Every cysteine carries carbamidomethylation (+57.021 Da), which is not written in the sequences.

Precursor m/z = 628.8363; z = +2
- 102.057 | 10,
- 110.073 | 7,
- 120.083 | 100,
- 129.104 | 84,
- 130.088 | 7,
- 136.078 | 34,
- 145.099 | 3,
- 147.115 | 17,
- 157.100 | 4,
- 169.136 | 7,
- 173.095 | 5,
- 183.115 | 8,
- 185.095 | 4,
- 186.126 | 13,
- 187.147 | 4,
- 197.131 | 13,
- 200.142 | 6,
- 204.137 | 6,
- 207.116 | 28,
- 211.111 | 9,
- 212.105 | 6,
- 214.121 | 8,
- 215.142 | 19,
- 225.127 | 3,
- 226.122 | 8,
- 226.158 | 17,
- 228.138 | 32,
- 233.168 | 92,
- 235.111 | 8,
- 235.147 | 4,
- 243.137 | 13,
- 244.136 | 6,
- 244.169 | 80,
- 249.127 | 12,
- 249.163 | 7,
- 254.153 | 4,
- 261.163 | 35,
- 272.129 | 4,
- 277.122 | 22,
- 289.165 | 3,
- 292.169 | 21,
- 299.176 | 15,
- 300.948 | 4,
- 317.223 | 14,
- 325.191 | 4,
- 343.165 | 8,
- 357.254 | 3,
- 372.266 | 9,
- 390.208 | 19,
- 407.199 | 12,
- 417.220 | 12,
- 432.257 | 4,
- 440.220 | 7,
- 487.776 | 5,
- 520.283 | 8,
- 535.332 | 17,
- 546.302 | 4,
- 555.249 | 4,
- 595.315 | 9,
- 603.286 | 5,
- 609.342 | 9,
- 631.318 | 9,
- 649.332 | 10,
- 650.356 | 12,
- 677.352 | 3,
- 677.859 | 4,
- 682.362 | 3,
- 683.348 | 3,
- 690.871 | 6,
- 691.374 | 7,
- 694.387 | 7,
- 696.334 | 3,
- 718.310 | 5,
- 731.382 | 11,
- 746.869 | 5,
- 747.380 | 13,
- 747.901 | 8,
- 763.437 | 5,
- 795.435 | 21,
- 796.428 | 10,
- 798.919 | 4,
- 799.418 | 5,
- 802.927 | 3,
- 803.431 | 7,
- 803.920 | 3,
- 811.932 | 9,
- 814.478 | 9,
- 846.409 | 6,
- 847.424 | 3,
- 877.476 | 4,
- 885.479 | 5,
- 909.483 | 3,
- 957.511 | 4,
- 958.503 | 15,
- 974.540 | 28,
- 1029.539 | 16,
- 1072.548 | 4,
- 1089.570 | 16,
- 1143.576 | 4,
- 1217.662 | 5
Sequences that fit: {"LNAYTVYDGIK": "almost certain, 98%"}
Modified residues: none
Mass error: +10.5 ppm
Cleavages seen: 8 of 10
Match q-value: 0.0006
Taxon: Carnobacterium maltaromaticum
Measured neutral mass: 1255.658 Da
Specificity: one end was not made by the enzyme
Assigned peaks: [(147.115, "y1"), (317.223, "y3"), (595.315, "y5"), (694.387, "y6"), (795.435, "y7"), (958.503, "y8"), (1029.539, "y9"), (1143.576, "y10"), (228.138, "b2"), (299.176, "b3"), (129.104, "y1-H2O"), (130.088, "y1-NH3"), (211.111, "b2-NH3"), (200.142, "a2"), (136.078, "imm(Y)")]

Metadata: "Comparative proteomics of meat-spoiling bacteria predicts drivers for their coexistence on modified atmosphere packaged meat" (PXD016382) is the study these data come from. The protease here was trypsin. MS/MS on Q Exactive HF-X, fragmentation by HCD.